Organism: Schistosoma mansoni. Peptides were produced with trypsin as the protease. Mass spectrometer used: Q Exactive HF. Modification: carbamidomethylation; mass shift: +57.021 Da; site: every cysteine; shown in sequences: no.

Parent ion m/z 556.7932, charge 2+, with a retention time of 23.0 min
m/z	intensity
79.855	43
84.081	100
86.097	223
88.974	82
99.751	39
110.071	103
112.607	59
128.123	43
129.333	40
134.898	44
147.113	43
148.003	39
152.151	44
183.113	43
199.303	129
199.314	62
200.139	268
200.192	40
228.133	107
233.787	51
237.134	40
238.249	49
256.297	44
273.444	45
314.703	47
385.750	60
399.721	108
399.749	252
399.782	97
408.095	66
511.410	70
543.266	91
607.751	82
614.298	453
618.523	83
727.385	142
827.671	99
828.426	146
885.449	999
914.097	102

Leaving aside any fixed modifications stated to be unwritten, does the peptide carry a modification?
The answer is no.

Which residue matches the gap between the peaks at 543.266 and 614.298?
The distance between the peaks is 71.032, which fits the residue mass of alanine (A), 71.037.

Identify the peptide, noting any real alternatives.
1. NLGTIAHSGSR - very high, 99%

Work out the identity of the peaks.
imm. L/I (86.097) | imm. H (110.071) | a2 (200.139) | b2 (228.133) | y5 (543.266) | y6 (614.298) | y7 (727.385) | y8 (828.426) | y9 (885.449)